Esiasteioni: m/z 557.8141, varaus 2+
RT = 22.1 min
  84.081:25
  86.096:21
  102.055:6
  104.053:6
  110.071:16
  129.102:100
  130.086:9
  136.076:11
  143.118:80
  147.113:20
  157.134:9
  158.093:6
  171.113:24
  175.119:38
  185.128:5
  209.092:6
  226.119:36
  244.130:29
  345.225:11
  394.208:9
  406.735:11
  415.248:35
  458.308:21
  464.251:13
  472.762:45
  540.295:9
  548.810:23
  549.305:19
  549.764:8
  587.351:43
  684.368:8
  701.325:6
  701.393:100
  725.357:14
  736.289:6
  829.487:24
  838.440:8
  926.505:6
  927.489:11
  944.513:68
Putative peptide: GIDKNEIK[+42.0106]R (fairly high)
PTMs: acetylation on K8 | Molecular formula: C47H83N15O16 | Calculated mass: 1113.6142 Da | Backbone bonds with an ion: 7 of 8 | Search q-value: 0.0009 | Protein match: Elongation factor Tu (tuf, A0A2G9IHV0) | Organism: Prevotella intermedia | Precursor neutral mass: 1113.614 Da | Order taken from the database: G1-I2
Labelled peaks: y5 (701.39), a2 (143.12), y7 (944.51), y7 2+ (472.76), y4 (587.35), y1 (175.12), y6 2+ (415.25), internal DK (244.13), imm. K-NH3 (84.08), y6 (829.49), b2 (171.11), precursor-H2O 2+ (548.81), imm. L/I (86.10), y3 (458.31), precursor-NH3 2+ (549.31), y7-NH3 2+ (464.25), y7-NH3 (927.49), y6-NH3 2+ (406.74), y2 (345.23), y5-NH3 (684.37), imm. E (102.06), y1-NH3 (158.09), y7-H2O (926.51)

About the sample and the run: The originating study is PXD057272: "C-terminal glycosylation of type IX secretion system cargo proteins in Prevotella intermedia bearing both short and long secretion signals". The analysed material came from Prevotella intermedia ATCC 25611 = DSM 20706. The sample: strain: ATCC 25611; medium: brain-heart infusion and tryptic soy broth with hemin, vitamin K and cysteine; time: 24 h growth. Proteins were digested with trypsin. Acquisition instrument: Orbitrap Fusion Lumos.